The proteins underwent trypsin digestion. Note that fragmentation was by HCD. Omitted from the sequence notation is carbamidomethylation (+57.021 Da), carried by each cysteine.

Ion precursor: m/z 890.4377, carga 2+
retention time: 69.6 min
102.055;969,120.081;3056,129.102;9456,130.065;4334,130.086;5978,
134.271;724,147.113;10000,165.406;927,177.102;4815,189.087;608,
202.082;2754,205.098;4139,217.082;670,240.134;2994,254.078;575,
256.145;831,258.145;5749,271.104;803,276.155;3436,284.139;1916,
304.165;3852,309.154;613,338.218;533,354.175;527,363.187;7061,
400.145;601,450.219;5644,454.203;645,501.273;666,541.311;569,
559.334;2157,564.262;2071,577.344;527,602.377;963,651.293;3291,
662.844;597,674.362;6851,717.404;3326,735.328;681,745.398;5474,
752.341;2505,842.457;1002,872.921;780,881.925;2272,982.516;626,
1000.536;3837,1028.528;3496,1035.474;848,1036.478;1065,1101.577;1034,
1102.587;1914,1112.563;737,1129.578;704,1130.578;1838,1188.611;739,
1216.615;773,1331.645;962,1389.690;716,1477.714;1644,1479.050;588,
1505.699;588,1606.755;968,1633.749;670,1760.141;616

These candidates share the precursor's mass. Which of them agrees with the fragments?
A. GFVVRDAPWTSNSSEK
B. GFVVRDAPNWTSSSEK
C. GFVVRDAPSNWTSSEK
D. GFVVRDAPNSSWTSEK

Option A, GFVVRDAPWTSNSSEK. In terms of matched b and y ions, the counts are 18 for A, 12 for B, 12 for C and 12 for D.

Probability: 99%
Fragment annotation: imm E = 102.06, imm F = 120.08, y1-H2O = 129.10, y1-NH3 = 130.09, y1 = 147.11, a2 = 177.10, int. TS = 189.09, int. SN = 202.08, b2 = 205.10, int. SE = 217.08, int. PW-CO = 256.15, y2-H2O = 258.15, y2 = 276.16, int. PW = 284.14, b3 = 304.17, y3 = 363.19, y4 = 450.22, b5 = 559.33, y5 = 564.26, y6 = 651.29, b6 = 674.36, a7 = 717.40, b7 = 745.40, y7 = 752.34, b8 = 842.46, p-NH3^2+ = 881.93, a9 = 1000.54, b9 = 1028.53, y9 = 1035.47, y9 isotope = 1036.48, a10 = 1101.58, b10 = 1129.58, a11 = 1188.61, b11 = 1216.62, b15 = 1633.75